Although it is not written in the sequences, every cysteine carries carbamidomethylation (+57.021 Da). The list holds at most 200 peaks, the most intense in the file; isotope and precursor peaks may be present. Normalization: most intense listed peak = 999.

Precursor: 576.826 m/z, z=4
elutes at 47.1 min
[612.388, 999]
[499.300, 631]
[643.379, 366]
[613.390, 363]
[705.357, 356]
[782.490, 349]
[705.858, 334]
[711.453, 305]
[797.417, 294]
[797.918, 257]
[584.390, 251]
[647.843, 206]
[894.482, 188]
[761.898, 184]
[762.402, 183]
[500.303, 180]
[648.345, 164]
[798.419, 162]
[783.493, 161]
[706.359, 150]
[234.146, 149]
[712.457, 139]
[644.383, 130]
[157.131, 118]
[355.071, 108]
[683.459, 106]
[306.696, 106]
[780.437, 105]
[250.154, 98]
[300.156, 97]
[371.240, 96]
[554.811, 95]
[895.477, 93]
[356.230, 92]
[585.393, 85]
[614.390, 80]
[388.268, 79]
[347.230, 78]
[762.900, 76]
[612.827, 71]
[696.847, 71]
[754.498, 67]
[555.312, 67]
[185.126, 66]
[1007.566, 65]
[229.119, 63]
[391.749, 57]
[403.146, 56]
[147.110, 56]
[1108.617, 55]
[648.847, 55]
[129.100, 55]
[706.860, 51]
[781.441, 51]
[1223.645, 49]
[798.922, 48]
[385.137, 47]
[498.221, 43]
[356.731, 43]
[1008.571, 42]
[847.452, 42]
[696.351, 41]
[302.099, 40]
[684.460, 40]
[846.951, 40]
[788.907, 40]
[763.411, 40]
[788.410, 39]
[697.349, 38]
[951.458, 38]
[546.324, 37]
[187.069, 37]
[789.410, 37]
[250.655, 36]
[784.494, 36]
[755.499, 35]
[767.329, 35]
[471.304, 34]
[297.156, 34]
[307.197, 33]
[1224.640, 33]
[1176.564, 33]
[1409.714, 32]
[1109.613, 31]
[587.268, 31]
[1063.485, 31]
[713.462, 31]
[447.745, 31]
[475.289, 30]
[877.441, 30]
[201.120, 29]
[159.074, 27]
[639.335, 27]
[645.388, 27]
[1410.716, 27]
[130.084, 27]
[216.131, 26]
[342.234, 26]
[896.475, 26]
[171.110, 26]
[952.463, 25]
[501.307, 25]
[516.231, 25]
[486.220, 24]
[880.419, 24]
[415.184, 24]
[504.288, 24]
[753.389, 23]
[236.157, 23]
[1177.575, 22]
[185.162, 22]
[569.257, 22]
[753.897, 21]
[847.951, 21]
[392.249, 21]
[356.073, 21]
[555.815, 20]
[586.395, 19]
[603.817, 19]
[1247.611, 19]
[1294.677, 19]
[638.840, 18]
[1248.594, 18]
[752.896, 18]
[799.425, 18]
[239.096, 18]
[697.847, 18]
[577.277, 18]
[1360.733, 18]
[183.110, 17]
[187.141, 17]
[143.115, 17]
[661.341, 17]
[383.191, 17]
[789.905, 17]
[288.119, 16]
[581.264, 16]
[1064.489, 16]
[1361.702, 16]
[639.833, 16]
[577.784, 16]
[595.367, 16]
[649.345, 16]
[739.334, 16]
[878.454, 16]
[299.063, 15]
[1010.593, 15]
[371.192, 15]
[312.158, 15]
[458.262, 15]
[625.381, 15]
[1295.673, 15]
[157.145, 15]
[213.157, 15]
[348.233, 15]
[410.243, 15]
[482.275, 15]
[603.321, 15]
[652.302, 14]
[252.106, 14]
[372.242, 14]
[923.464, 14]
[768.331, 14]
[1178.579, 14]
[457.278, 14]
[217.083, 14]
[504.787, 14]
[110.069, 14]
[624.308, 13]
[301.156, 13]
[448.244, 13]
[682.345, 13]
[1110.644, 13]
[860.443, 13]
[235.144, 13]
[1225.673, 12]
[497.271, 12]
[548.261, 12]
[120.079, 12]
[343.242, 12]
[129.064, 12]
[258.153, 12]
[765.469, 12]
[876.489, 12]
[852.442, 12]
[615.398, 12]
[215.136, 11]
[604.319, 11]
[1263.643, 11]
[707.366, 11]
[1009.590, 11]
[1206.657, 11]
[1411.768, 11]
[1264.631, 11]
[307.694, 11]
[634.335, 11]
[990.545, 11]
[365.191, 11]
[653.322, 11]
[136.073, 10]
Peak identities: 234.15 -> y2 +SK; 347.23 -> y3 +L; 475.29 -> y4 +Q; 546.32 -> y5 +A; 643.38 -> y6 +P; 780.44 -> y7 +H; 894.48 -> y8 +N; 447.75 -> y8++; 1007.57 -> y9 +I; 504.29 -> y9++; 1108.62 -> y10 +T; 554.81 -> y10++; 1223.65 -> y11 +D; 1294.68 -> y12 +A; 647.84 -> y12++; 1409.71 -> y13 +D; 705.36 -> y13++; 761.90 -> y14++ +L; 797.42 -> y15++ +A; 846.95 -> y16++ +V; 371.24 -> b3 +RTL; 499.30 -> b4 +Q; 250.15 -> b4++; 612.39 -> b5 +L; 306.70 -> b5++; 711.45 -> b6 +V; 356.23 -> b6++; 782.49 -> b7 +A; 391.75 -> b7++; 1010.59 -> b9 +LD; 457.28 -> y4-H2O; 458.26 -> y4-NH3; 990.55 -> y9-NH3; 603.32 -> y11-H2O++; 603.82 -> y11-NH3++; 638.84 -> y12-H2O++; 639.34 -> y12-NH3++; 696.35 -> y13-H2O++; 696.85 -> y13-NH3++; 752.90 -> y14-H2O++; 753.39 -> y14-NH3++; 788.41 -> y15-H2O++; 482.28 -> b4-NH3; 765.47 -> b7-NH3; 343.24 -> a3; 471.30 -> a4; 584.39 -> a5; 683.46 -> a6; 754.50 -> a7; 217.08 -> internal DT; 229.12 -> internal LD; 288.12 -> internal ADT; 297.16 -> internal PAQ; 300.16 -> internal ALD; 302.10 -> internal DAD; 365.19 -> internal INH; 371.19 -> internal ALDA; 403.15 -> internal DADT; 410.24 -> internal PAQL; 415.18 -> internal LDAD; 497.27 -> internal PAQLS; 110.07 -> H immonium; 250.66 -> b4++ iso1; 301.16 -> internal ALD iso1; 307.20 -> b5++ iso1; 348.23 -> y3 iso1; 356.73 -> b6++ iso1; 372.24 -> b3 iso1; 392.25 -> b7++ iso1; 448.24 -> y8++ iso1; 500.30 -> b4 iso1; 501.31 -> b4 iso2; 504.79 -> y9++ iso1; 555.31 -> y10++ iso1; 555.82 -> y10++ iso2; 585.39 -> a5 iso1; 586.40 -> a5 iso2; 604.32 -> y11-NH3++ iso1; 613.39 -> b5 iso1; 614.39 -> b5 iso2; 615.40 -> b5 iso3; 639.83 -> y12-NH3++ iso1; 644.38 -> y6 iso1; 645.39 -> y6 iso2; 648.35 -> y12++ iso1; 648.85 -> y12++ iso2; 649.35 -> y12++ iso3; 684.46 -> a6 iso1; 697.35 -> y13-NH3++ iso1; 697.85 -> y13-NH3++ iso2; 705.86 -> y13++ iso1; 706.36 -> y13++ iso2; 706.86 -> y13++ iso3; 712.46 -> b6 iso1; 713.46 -> b6 iso2; 753.90 -> y14-NH3++ iso1; 755.50 -> a7 iso1; 762.40 -> y14++ iso1; 762.90 -> y14++ iso2; 781.44 -> y7 iso1; 783.49 -> b7 iso1; 784.49 -> b7 iso2; 788.91 -> y15-H2O++ iso1; 789.41 -> y15-H2O++ iso2; 789.91 -> y15-H2O++ iso3; 797.92 -> y15++ iso1; 798.42 -> y15++ iso2; 798.92 -> y15++ iso3; 847.45 -> y16++ iso1; 847.95 -> y16++ iso2; 895.48 -> y8 iso1; 896.48 -> y8 iso2; 1008.57 -> y9 iso1; 1109.61 -> y10 iso1; 1224.64 -> y11 iso1; 1295.67 -> y12 iso1; 1410.72 -> y13 iso1
Potential peptides:
  RTLQLVALDADTINHPAQLSK (prob. 99%)
Theoretical neutral mass: 2303.2597 Da
Intensity explained: 83%
Cleavages seen: 17 of 20
Protein match: Voltage-dependent L-type calcium channel subunit beta-1 (CACNB1, Q02641)
Residues: 314-334
Protein's organism: Homo sapiens
Measured neutral mass: 2303.275 Da

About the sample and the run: Organism(s): Homo sapiens. Frag. method: HCD.